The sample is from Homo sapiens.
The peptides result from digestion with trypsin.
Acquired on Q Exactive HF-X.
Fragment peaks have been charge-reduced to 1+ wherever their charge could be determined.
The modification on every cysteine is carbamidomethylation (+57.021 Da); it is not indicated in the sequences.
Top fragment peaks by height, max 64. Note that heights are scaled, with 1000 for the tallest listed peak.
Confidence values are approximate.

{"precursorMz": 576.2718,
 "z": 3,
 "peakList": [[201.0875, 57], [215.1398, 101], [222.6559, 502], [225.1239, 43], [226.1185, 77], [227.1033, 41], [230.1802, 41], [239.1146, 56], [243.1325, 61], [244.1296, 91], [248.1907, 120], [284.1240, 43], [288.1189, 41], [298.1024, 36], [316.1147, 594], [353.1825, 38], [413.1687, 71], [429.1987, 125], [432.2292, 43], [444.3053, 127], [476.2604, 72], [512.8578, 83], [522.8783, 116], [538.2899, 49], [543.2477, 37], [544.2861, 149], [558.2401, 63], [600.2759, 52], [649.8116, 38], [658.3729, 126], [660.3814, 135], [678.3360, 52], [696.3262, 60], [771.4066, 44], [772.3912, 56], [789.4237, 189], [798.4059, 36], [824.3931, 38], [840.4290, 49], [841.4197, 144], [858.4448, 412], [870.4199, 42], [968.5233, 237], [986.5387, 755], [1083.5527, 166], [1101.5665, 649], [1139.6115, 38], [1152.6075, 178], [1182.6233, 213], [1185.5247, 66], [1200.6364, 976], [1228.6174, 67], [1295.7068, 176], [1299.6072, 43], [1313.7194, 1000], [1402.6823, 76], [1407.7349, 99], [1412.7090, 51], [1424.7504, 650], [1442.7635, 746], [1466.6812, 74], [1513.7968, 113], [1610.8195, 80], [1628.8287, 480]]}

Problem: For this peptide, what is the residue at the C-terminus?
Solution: It is arginine (R).

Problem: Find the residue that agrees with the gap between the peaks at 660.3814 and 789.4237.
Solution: A gap of 129.0423 fits glutamate (E), residue mass 129.0426.

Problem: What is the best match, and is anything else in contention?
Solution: DAELVDKS[+79.9663]ETDLRR
Conf.: very high, 99%

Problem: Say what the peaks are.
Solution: 201.0875 [AE internal], 215.1398 [EL-CO internal], 222.6559 [y3++], 225.1239 [EL-H2O internal], 243.1325 [EL internal], 244.1296 [DK internal], 288.1189 [a3+], 298.1024 [b3-H2O+], 316.1147 [b3+], 429.1987 [b4+], 444.3053 [y3+], 600.2759 [y9++], 649.8116 [y10++], 660.3814 [y5+], 771.4066 [y6-H2O+], 772.3912 [y6-NH3+], 789.4237 [y6+], 858.4448 [y7-H3PO4+], 986.5387 [y8-H3PO4+], 1101.5665 [y9-H3PO4+], 1185.5247 [b11-H3PO4+], 1200.6364 [y10-H3PO4+], 1313.7194 [y11-H3PO4+], 1442.7635 [y12-H3PO4+], 1513.7968 [y13-H3PO4+]

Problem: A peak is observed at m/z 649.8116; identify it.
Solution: The signal at m/z 649.8116 is annotated y10++: the last 10 residues (VDKSETDLRR), charge 2+.